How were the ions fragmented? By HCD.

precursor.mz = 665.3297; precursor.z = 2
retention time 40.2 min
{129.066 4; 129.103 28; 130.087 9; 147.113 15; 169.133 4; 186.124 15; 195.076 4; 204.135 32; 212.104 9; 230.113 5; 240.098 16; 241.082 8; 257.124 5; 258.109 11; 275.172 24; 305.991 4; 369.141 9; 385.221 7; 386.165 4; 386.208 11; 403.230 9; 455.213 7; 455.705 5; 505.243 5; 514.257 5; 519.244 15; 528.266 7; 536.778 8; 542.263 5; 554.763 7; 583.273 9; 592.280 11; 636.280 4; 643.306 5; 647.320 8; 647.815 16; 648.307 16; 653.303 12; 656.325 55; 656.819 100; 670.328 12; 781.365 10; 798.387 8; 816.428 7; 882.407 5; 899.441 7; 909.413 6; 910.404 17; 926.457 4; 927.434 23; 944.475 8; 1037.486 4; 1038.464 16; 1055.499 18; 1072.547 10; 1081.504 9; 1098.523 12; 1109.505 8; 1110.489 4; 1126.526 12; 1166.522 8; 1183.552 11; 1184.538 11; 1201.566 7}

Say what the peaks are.
147.11 y1 | 204.14 y2 | 275.17 y3 | 403.23 y4 | 816.43 y7 | 1072.55 y9 | 536.78 y9++ | 258.11 b2 | 386.17 b3 | 670.33 b5 | 798.39 b6 | 927.43 b7 | 1055.50 b8 | 1126.53 b9 | 1183.55 b10 | 592.28 b10++ | 129.10 y1-H2O | 130.09 y1-NH3 | 186.12 y2-H2O | 385.22 y4-H2O | 386.21 y4-NH3 | 514.26 y5-H2O | 643.31 y6-NH3 | 528.27 y9-NH3++ | 240.10 b2-H2O | 241.08 b2-NH3 | 369.14 b3-NH3 | 653.30 b5-NH3 | 781.37 b6-NH3 | 909.41 b7-H2O | 910.40 b7-NH3 | 455.21 b7-H2O++ | 455.71 b7-NH3++ | 1037.49 b8-H2O | 1038.46 b8-NH3 | 519.24 b8-H2O++ | 1109.51 b9-NH3 | 554.76 b9-H2O++ | 1166.52 b10-NH3 | 583.27 b10-H2O++ | 230.11 a2 | 899.44 a7 | 656.33 prec-H2O++ | 656.82 prec-NH3++ | 129.07 int AG | 257.12 int QQ

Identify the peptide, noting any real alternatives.
- QEQQRQEQAGK - 0.99

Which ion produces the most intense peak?
m/z 656.819, ion prec-NH3++, the whole peptide after loss of ammonia.

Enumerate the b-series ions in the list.
b2, b3, b5, b6, b7, b8, b9 and b10.

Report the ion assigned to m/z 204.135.
m/z 204.135: y2, the last 2 residues (GK), charge 1+.